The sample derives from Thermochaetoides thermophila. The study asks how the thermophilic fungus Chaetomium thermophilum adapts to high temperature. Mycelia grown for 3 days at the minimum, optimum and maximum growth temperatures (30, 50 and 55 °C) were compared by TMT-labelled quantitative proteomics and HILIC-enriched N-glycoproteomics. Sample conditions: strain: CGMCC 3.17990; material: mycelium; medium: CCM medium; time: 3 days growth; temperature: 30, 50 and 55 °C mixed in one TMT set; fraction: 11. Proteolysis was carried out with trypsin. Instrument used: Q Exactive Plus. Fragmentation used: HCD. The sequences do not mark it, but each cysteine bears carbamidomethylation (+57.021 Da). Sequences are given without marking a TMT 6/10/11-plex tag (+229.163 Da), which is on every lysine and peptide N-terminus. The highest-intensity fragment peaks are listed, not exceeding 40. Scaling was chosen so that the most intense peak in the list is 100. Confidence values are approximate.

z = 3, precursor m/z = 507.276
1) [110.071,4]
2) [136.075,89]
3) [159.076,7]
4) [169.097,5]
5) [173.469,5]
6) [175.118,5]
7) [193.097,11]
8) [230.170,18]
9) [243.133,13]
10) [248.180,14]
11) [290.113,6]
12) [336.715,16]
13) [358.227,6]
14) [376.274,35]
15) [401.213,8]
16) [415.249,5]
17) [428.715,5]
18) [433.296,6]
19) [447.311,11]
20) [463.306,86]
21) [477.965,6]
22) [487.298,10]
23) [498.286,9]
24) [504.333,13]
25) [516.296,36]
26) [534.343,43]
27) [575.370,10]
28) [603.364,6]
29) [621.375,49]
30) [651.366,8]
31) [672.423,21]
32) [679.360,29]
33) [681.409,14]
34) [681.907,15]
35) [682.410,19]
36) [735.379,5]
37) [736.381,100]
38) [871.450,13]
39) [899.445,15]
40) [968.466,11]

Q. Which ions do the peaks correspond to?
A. y1+ 376.274, y2+ 463.306, y3+ 534.343, y4+ 621.375, b1+ 358.227, b2+ 415.249, b3+ 516.296, b4+ 679.360, b5+ 736.381, b6+ 899.445, y4-H2O+ 603.364, b3-H2O+ 498.286, b7-H2O+ 968.466, a4+ 651.366, a6+ 871.450, internal-GT 159.076, immonium Y 136.075, whole tag 230.170

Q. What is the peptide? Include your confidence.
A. QGTYGYSASK
Estimated confidence: 99%

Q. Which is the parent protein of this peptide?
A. Reductase-like protein (CTHT_0068090, G0SGZ3, Chaetomium thermophilum), residues 175 to 184.